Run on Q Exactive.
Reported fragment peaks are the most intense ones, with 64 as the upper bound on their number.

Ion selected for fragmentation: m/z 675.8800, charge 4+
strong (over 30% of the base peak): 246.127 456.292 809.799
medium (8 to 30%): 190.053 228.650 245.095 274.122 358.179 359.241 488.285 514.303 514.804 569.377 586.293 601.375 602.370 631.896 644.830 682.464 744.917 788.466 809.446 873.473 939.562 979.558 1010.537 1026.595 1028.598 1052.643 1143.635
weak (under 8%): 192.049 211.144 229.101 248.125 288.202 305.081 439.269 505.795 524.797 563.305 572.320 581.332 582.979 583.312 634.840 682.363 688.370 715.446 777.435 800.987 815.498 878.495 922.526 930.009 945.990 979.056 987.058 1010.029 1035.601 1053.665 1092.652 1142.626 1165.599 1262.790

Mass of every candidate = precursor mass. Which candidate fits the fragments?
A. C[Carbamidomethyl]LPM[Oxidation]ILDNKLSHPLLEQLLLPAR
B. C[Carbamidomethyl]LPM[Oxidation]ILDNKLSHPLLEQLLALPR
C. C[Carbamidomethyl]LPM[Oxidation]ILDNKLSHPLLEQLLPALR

C, peptide C[Carbamidomethyl]LPM[Oxidation]ILDNKLSHPLLEQLLPALR.

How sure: almost certain, 99%
Ion assignments: 288.202 is y2; 359.241 is y3; 456.292 is y4; 228.650 is y4^2+; 569.377 is y5; 682.464 is y6; 939.562 is y8; 1052.643 is y9; 1262.790 is y11; 631.896 is y11^2+; 979.056 is y17^2+; 1035.601 is y18^2+; 777.435 is y20^3+; 809.799 is y21^3+; 274.122 is b2; 945.990 is b16^2+; 1010.029 is b17^2+; 439.269 is y4-NH3; 922.526 is y8-NH3; 1026.595 is y18-H2O^2+; 246.127 is a2; 211.144 is int. LP; 245.095 is int. PM[Oxidation]; 358.179 is int. LPM[Oxidation]; 581.332 is int. PLLEQ; 586.293 is int. PM[Oxidation]ILD; 979.558 is y17^2+ isotope; 1010.537 is b17^2+ isotope